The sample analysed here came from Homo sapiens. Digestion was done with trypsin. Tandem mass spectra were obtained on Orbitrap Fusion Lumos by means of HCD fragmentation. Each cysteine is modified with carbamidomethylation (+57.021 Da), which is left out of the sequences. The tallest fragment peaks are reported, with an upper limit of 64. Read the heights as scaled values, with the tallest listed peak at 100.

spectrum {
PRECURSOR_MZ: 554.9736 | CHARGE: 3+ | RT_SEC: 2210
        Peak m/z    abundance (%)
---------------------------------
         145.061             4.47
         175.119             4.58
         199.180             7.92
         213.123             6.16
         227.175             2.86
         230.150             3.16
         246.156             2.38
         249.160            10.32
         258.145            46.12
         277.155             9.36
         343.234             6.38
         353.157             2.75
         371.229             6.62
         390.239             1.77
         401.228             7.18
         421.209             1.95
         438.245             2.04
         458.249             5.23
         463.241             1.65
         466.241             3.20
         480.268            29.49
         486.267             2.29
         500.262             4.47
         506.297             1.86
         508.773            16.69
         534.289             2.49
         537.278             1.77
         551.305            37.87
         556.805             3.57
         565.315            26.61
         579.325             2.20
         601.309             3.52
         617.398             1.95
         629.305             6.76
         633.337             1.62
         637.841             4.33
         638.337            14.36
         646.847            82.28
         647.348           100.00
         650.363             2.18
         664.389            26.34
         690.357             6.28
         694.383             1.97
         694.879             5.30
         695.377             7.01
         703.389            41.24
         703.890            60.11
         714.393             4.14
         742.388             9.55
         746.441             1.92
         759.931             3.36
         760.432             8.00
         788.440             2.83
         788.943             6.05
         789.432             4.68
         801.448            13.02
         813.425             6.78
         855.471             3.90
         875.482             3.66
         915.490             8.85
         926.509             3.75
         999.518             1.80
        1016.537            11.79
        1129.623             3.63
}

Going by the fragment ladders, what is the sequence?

From precursor m/z 554.9736 and charge 3+, the neutral mass comes to 1661.899 Da.

y series read C-terminus first; origin at water plus a proton (19.018):
y1 175.119: +156.101 = R
y2 246.156: +71.037 = A
y4 480.268: +234.112 = a gap consistent with A + Y, or F + S, or H + P
y5 551.305: +71.037 = A
y6 664.389: +113.084 = L/I
y7 801.448: +137.059 = H
y8 915.490: +114.042 = N
y9 1016.537: +101.047 = T
y10 1129.623: +113.086 = L/I
Remaining mass between the last y ion and MH+: 533.28 = an unresolved gap

Reading the b ions from the N-terminus, with a proton (1.007) as the start:
b2 145.061: +144.054 = a gap consistent with G + S
b3 258.145: +113.084 = L/I
b4 371.229: +113.084 = L/I
b5 534.289: +163.060 = Y
b 999.518: +465.229 = an unresolved gap

That gives (144.054 Da)LLYLTNHLA(234.112 Da)AR; these steps do not settle the rest. Mass does not tell L from I, so L stands for either.

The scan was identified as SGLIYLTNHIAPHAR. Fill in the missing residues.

The gap of 144.054 is SG, calculated 144.053.
The gap of 234.112 is PH, calculated 234.112.
Calculated mass 1661.900 Da; observed 1661.899 Da.

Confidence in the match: 99%
Ions assigned:
ion	m/z
y11^2 13C	647.348
y11^2	646.847
y12^2 13C	703.890
b3	258.145
y12^2	703.389
y5	551.305
y4	480.268
y10^2	565.315
y6	664.389
y9^2	508.773
y11-NH3^2	638.337
y7	801.448
y9	1016.537
int. IY-CO	249.160
int. IY	277.155
y8	915.490
int. LI-CO	199.180
y7^2	401.228
y12-NH3^2 13C	695.377
b4	371.229
a4	343.234
y12-NH3^2	694.879
y8^2	458.249
y1	175.119
b2	145.061
b9^2	500.262
y11-H2O^2	637.841
y10	1129.623
b10^2	556.805
y13^2	759.931
int. LTNH	466.241
a3	230.150
int. LI	227.175
y14^2	788.440
int. TNH	353.157
b5	534.289
y2	246.156
y12-H2O^2	694.383
a5	506.297
b9	999.518
int. LIY	390.239
y4-NH3	463.241
Likely co-fragmented peptide: RTDIFGVEETAIGKK, 3+, precursor 555.30. Ions: b4 486.267, y6 617.398, b5 633.337, b6 690.357, y7 746.441, y8 875.482